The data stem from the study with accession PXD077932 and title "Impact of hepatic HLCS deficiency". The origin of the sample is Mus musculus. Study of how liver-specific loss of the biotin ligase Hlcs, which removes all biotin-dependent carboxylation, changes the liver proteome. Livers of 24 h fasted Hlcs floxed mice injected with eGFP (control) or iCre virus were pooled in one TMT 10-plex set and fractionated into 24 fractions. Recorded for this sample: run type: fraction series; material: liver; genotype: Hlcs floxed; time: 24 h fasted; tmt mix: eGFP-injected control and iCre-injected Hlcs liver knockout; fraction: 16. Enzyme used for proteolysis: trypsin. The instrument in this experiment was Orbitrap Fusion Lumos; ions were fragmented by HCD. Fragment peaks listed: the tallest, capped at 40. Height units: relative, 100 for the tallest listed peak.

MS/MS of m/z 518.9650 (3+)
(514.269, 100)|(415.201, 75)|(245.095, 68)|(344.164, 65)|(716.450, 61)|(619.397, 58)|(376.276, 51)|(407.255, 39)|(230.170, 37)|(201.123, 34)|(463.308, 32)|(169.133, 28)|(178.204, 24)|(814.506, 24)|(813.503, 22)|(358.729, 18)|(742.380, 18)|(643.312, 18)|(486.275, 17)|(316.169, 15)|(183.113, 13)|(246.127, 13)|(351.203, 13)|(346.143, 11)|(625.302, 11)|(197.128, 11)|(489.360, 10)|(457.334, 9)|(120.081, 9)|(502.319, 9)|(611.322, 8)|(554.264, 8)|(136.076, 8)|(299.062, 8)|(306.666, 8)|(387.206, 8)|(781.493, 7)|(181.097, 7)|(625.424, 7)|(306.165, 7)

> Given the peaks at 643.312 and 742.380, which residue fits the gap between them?
That is a gap of 99.068, so it matches valine (V) (residue mass 99.068).

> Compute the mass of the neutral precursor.
Applying (m/z − 1.00728) × 3 yields 1553.873 Da.

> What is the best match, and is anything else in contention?
  EVPM[Oxidation]VAVPPVGSK[TMT6plex] 0.95

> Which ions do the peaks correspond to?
{"a2": 201.123, "intact tag": 230.170, "internal VPM[Oxidation]": 344.164, "internal PPVG": 351.203, "y5++": 358.729, "y1": 376.276, "y6++": 407.255, "internal PM[Oxidation]VA": 415.201, "y2": 463.308, "y3-H2O": 502.319, "internal PM[Oxidation]VAV": 514.269, "b5-H2O": 554.264, "internal PM[Oxidation]VAVP": 611.322, "y4": 619.397, "b6-H2O": 625.302, "b6": 643.312, "y5": 716.450, "b7": 742.380, "y6": 813.503}

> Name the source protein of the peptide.
Ribosome-binding protein 1 (Rrbp1, Q99PL5), residues 176 to 188.

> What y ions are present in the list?
y1, y2, y4, y5 and y6.

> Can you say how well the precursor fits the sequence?
From the calculated m/z, 518.9636, an error of +2.7 ppm follows.

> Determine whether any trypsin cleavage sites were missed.
No missed sites.